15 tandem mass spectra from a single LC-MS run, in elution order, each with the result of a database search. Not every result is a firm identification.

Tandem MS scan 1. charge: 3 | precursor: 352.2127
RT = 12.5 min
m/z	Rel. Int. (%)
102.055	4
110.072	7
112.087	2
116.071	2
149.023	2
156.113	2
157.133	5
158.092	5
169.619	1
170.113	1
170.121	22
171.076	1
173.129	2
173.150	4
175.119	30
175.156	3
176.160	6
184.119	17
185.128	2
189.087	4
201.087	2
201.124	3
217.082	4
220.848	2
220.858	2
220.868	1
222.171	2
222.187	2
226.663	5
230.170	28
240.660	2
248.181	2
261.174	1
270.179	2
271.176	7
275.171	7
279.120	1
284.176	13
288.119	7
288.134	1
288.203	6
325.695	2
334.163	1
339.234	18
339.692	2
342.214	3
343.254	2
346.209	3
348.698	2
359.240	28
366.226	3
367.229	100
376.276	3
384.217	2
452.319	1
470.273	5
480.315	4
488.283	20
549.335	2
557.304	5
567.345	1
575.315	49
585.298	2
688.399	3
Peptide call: (tmt)-HISEAIR
Match probability: 99%
Annotated peaks:
ion	m/z
Imm-E	102.06
Imm-H	110.07
Imm-R-NH3	112.09
int. AI-CO	157.13
y1-NH3	158.09
int. IS-CO	173.13
y1	175.12
b1++	184.12
int. AI	185.13
int. SE-CO	189.09
int. EA	201.09
int. IS	201.12
int. SE	217.08
cleaved tag	230.17
b2++	240.66
y2-NH3	271.18
b3-H2O++	275.17
b3++	284.18
int. SEA	288.12
y2	288.20
a1	339.23
b4-H2O++	339.69
y3-NH3	342.21
p-H2O+++	346.21
b4++	348.70
y3	359.24
b1	367.23
b5++	384.22
a2	452.32
y4-H2O	470.27
b2	480.32
y4	488.28
b3-H2O	549.34
y5-H2O	557.30
b3	567.35
y5	575.32
y6	688.40

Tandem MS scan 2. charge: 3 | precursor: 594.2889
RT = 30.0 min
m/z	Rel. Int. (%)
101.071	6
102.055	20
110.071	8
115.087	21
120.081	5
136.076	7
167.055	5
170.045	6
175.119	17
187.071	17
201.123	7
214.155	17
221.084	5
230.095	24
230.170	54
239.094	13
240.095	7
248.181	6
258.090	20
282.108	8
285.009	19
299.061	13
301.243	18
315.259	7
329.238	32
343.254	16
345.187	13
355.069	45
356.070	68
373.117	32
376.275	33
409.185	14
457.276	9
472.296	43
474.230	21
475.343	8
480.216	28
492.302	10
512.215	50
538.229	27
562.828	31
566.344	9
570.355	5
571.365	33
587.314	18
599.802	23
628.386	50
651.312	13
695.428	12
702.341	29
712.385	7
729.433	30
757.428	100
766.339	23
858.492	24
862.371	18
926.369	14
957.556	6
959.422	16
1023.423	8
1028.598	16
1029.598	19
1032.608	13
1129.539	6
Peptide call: (tmt)-IEVGEPC(cam)DIESM(ox)R isolated at M+1
Match probability: 99%
Annotated peaks:
ion	m/z
Imm-E	102.06
y1	175.12
cleaved tag	230.17
a1	315.26
b1	343.25
y3-CH4SO	345.19
int. PC(cam)D	373.12
y3	409.19
b2	472.30
y4-CH4SO	474.23
y8-CH4SO++	480.22
y8++	512.22
y4	538.23
b3	571.37
y5-CH4SO	587.31
b4	628.39
y5	651.31
y6-CH4SO	702.34
a5	729.43
b5	757.43
y6	766.34
y7-CH4SO	862.37
y7	926.37
y8-CH4SO	959.42
y8	1023.42
b8	1129.54

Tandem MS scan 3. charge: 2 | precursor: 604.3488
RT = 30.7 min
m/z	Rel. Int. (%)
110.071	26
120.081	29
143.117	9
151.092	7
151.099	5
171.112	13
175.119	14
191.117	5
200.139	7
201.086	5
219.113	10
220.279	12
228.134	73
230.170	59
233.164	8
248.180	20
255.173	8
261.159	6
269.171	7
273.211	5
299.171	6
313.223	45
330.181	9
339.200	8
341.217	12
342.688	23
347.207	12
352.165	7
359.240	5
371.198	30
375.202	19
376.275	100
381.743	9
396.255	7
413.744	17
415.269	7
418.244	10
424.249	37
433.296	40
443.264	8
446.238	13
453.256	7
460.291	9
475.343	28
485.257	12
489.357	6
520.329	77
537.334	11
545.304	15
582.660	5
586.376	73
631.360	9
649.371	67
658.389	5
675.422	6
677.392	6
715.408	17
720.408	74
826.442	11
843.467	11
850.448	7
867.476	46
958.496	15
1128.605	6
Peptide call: IGGLFAESGK(tmt)
Match probability: 99%
Annotated peaks:
ion	m/z
Imm-F	120.08
a2	143.12
b2	171.11
int. FA-CO	191.12
a3	200.14
int. AE	201.09
int. FA	219.11
b3	228.13
cleaved tag	230.17
int. LF-CO	233.16
int. LF	261.16
a4	313.22
b4	341.22
int. GGLF	375.20
y1	376.28
y2	433.30
y3	520.33
y4-H2O	631.36
y4	649.37
y5	720.41
y6-NH3	850.45
y6	867.48

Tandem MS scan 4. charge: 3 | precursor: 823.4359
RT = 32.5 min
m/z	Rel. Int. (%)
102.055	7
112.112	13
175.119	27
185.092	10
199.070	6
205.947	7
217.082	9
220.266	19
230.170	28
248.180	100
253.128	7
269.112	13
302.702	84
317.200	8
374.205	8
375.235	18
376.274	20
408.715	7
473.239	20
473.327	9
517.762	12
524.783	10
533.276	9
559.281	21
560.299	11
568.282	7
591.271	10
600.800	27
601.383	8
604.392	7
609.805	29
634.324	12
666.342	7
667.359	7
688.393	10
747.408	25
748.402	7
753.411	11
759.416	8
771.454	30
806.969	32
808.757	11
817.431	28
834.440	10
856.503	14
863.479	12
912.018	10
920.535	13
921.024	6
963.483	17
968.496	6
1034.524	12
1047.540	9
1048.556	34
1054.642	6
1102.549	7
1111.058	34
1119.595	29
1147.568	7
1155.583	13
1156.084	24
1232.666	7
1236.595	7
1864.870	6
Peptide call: (tmt)-GIPEDIHGAQVFM(ox)EQHGK(tmt) isolated at M+1
Match probability: 25%
Annotated peaks:
ion	m/z
Imm-E	102.06
cleaved tag	230.17
y1	376.27
b8++	524.78
b9++	560.30
y9-NH3++	666.34
b12++	747.41
p-NH3+++	817.43
b8	1048.56
b9	1119.60

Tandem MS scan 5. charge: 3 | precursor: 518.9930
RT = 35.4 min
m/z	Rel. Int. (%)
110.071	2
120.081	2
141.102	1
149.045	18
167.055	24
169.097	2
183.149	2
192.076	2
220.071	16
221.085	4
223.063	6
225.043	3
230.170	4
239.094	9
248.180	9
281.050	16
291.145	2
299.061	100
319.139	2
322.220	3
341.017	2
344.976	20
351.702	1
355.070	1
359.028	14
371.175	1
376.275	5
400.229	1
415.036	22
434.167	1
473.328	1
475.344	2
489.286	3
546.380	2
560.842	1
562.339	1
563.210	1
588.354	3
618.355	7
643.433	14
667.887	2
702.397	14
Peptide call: (tmt)-TSAVNPLPAVK(tmt)
Match probability: 90%
Annotated peaks:
ion	m/z
cleaved tag	230.17
y4++	322.22
y1	376.28
y2	475.34
b3	489.29
y3	546.38
b4	588.35
y4	643.43
b5	702.40

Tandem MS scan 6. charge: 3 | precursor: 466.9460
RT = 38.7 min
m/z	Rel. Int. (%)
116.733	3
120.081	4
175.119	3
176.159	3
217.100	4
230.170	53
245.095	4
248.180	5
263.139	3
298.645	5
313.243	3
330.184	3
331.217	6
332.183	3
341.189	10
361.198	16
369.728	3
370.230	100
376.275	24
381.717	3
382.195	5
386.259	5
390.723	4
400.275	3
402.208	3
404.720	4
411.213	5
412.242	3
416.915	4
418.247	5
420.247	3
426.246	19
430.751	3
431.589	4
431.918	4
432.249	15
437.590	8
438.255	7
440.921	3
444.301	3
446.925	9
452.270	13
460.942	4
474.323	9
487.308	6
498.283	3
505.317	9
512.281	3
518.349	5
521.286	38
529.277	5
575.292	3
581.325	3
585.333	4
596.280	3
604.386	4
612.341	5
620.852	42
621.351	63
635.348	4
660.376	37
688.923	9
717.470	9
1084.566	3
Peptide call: no peptide assigned

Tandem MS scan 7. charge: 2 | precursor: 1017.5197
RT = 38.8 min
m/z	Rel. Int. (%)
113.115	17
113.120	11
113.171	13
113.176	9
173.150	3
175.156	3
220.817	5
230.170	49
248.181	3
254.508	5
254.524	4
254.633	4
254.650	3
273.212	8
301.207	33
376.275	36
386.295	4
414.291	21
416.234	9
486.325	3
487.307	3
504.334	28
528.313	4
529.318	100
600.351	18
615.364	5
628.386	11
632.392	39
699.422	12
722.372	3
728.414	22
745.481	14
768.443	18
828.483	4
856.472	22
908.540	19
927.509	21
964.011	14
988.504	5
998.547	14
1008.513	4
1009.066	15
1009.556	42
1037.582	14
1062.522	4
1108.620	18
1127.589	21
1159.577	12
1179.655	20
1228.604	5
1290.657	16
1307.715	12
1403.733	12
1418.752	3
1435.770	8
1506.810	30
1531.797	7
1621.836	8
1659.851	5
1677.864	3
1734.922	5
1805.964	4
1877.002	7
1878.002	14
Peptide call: (tmt)-ADLVAC(cam)PPGW(ox)GC(cam)EK(tmt)
Match probability: 20%
Next best: (tmt)-ADLVAC(cam)P(ox)PGWGC(cam)EK(tmt) - 10%; (tmt)-ADLVAC(cam)PP(ox)GWGC(cam)EK(tmt) - 5%
Same sequence; the site is what is uncertain.
Annotated peaks (best match):
ion	m/z
cleaved tag	230.17
a1	273.21
b1	301.21
y1	376.28
b2	416.23
y2-H2O	487.31
b3	529.32
b4	628.39
b5	699.42
y4	722.37
p-H2O++	1008.51

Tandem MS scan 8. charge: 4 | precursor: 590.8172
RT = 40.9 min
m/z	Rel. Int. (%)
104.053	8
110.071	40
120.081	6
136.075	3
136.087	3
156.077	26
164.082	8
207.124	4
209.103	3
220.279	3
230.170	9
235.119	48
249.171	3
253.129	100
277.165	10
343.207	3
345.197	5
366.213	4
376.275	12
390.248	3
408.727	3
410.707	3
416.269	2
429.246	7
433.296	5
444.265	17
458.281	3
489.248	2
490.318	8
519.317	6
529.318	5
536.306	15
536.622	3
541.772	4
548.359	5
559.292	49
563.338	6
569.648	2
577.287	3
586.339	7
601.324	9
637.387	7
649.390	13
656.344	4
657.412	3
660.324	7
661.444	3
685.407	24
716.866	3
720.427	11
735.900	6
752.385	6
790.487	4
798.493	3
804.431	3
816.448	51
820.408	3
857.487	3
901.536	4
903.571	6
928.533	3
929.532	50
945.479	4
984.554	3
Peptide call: (tmt)-VDDPPHSLNDLAHALC(cam)K(tmt)
Match probability: 99%
Annotated peaks:
ion	m/z
Imm-H	110.07
cleaved tag	230.17
y1	376.28
a2	416.27
y5++	429.25
b2	444.27
b7++	489.25
y2	536.31
y12+++	536.62
b3	559.29
y14+++	601.32
y3	649.39
b4	656.34
b10++	660.32
b11++	716.87
y4	720.43
y11++	735.90
b12++	752.39
y12++	804.43
y5	857.49

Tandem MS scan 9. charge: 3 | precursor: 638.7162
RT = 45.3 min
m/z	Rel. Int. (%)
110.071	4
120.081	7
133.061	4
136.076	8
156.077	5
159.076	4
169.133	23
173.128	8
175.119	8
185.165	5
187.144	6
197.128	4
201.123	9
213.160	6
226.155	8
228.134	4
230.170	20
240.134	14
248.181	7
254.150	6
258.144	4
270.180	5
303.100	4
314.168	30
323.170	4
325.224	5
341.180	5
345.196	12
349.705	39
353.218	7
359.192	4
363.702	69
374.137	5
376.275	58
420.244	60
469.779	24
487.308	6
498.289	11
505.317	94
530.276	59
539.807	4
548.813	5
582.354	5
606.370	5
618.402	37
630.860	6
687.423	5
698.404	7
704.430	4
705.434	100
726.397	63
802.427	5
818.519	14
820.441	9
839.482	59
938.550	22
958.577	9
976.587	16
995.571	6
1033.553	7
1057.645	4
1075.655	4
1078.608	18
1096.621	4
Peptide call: (tmt)-N(deam)GQPVLVGTISIEK(tmt)
Match probability: 99%
Annotated peaks:
ion	m/z
int. GT	159.08
int. PV-CO	169.13
int. IS-CO	173.13
int. VL-CO	185.17
int. PV	197.13
int. IS	201.12
int. VL	213.16
cleaved tag	230.17
int. VGT-H2O	240.13
int. VGT	258.14
int. LVG	270.18
b1	345.20
y4++	353.22
int. GTIS	359.19
y1	376.28
y2-H2O	487.31
y2	505.32
b3	530.28
y3	618.40
y4-H2O	687.42
a5	698.40
y4	705.43
b5	726.40
y5	818.52
b6	839.48
b7	938.55
y7-H2O	958.58
y7	976.59
b8	995.57
y8-H2O	1057.65
y8	1075.66
b9-H2O	1078.61
b9	1096.62

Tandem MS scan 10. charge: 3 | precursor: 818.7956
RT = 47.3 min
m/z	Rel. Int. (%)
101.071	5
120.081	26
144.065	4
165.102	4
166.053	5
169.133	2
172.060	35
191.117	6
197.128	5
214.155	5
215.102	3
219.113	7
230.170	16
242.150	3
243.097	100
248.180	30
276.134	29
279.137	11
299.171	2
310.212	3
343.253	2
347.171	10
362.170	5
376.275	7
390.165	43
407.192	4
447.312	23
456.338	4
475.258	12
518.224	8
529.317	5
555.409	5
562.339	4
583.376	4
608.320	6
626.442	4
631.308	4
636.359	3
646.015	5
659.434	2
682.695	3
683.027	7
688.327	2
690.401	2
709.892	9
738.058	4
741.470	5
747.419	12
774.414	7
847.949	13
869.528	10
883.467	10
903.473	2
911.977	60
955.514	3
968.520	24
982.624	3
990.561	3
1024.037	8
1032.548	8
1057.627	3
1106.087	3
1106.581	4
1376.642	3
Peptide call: (tmt)-LIVADQIADDNPQK(tmt)PVLM(ox)
Match probability: 90%
Annotated peaks:
ion	m/z
Imm-Q	101.07
y1	166.05
cleaved tag	230.17
y2	279.14
b1	343.25
b2	456.34
y4	475.26
y7++	529.32
b3	555.41
b4	626.44
b5	741.47
b6	869.53
b14++	990.56
y7	1057.63

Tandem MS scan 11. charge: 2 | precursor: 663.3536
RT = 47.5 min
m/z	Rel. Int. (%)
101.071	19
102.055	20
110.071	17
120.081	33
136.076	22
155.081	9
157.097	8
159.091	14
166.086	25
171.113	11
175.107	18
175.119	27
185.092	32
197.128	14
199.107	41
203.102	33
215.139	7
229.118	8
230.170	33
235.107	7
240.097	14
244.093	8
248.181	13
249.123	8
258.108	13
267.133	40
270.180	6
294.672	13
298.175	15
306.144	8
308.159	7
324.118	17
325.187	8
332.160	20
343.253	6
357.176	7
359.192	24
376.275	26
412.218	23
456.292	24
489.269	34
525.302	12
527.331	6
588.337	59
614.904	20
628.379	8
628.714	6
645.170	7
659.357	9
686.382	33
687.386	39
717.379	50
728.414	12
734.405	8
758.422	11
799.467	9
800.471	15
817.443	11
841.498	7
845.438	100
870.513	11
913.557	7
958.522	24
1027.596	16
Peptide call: (tmt)-AGMVEQITTF
Match probability: 99%
Annotated peaks:
ion	m/z
Imm-Q	101.07
Imm-E	102.06
Imm-F	120.08
y1	166.09
cleaved tag	230.17
y2-H2O	249.12
y2	267.13
int. VEQ	357.18
b3	489.27
b4	588.34
b5	717.38
a6	817.44
b6	845.44
b7	958.52

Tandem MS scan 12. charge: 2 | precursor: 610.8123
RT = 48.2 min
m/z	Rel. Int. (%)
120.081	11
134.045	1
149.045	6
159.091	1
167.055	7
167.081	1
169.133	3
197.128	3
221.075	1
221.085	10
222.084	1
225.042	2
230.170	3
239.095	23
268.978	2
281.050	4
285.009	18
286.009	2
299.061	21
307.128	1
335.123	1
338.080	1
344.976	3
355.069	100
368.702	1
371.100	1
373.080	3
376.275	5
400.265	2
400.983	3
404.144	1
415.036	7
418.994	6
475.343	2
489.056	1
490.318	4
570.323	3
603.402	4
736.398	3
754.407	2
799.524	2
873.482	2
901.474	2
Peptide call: (tmt)-GPWPSFVSD
Match probability: 80%
Annotated peaks:
ion	m/z
Imm-F	120.08
y1	134.05
Imm-W	159.09
y2	221.08
cleaved tag	230.17
b3	570.32
b5-H2O	736.40
b5	754.41
a6	873.48
b6	901.47

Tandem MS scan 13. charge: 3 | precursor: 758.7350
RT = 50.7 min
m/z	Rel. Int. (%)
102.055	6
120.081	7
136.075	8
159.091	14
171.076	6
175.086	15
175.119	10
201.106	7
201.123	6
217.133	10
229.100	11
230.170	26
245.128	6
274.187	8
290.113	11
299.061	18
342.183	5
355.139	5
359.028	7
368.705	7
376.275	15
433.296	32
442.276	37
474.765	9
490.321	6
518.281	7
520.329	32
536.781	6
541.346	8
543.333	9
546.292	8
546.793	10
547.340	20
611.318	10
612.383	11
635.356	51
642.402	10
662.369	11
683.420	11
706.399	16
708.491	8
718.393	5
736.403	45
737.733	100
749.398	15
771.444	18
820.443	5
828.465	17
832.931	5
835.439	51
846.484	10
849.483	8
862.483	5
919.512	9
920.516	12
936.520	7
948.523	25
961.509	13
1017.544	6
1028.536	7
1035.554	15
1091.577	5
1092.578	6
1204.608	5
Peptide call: (tmt)-FLSEELFDITFANQGRR isolated at M+2
Match probability: 25%
Next best: (tmt)-FLSEELFDITFAN(deam)QGRR isolated at M+1 - 20%; (tmt)-FLSEELFDITFANQ(deam)GRR isolated at M+1 - 15%
A deamidated peptide is hard to tell from a heavier isotope of the unmodified one.
Annotated peaks (best match):
ion	m/z
Imm-E	102.06
Imm-F	120.08
y1	175.12
cleaved tag	230.17
b2	490.32
b4	706.40
b5	835.44
b6	948.52

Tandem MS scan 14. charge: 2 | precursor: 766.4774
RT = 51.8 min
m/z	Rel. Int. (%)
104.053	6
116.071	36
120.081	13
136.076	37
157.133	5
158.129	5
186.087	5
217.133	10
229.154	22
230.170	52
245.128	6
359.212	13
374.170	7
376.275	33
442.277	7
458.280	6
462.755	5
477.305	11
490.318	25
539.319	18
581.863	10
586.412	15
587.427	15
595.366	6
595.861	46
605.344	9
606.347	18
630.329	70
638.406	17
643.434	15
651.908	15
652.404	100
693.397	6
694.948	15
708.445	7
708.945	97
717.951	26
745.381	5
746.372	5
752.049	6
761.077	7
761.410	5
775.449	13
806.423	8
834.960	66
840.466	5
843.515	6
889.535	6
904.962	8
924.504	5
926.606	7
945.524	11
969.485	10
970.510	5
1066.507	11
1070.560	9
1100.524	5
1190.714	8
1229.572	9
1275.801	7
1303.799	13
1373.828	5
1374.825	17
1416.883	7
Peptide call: (tmt)-K(tmt)PLEEIILP, carrying a sodium ion in place of a proton (+21.982 Da) at an undetermined site
Match probability: 90%
Annotated peaks:
ion	m/z
y1	116.07
y2	229.15
cleaved tag	230.17
b5++	539.32
b1	587.43
b6++	595.86
y5	606.35
b7++	652.40
b8++	708.95
b4	926.61
y8	945.52
b6	1190.71
a7	1275.80
b7	1303.80
b8	1416.88

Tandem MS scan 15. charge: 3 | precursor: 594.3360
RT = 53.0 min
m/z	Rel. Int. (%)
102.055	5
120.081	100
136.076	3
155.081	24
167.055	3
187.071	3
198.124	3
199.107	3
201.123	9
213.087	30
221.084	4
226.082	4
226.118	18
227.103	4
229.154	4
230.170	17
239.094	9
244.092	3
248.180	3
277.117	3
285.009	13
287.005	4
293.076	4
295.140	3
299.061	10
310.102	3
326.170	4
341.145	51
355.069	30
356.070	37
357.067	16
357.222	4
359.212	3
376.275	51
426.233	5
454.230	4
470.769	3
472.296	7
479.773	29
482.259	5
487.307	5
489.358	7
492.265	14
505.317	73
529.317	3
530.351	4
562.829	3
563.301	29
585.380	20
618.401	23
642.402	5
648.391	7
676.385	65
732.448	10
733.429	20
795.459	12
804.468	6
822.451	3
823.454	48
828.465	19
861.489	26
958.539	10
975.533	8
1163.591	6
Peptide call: (tmt)-FN(deam)ALFPGADIEK(tmt)
Match probability: 98%
Annotated peaks:
ion	m/z
Imm-E	102.06
Imm-F	120.08
int. PG	155.08
int. N(deam)A	187.07
int. PGA	226.12
cleaved tag	230.17
int. GAD	244.09
int. PGAD	341.15
y1	376.28
int. PGADI	454.23
y7-H2O++	470.77
y7++	479.77
y2-H2O	487.31
b2	492.27
y2	505.32
b3	563.30
y3	618.40
a4	648.39
b4	676.39
y4	733.43
a5	795.46
y5	804.47
b5	823.45
y6	861.49
y7	958.54
b9	1163.59

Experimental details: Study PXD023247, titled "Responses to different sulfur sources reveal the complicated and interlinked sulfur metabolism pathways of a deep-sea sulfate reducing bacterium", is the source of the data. Material from Oceanidesulfovibrio marinus was analysed. Recorded for this sample: run type: fraction series; strain: CS1; material: cells. Protein digestion was performed with trypsin. Tandem mass spectra were obtained on Q Exactive Plus by means of HCD fragmentation.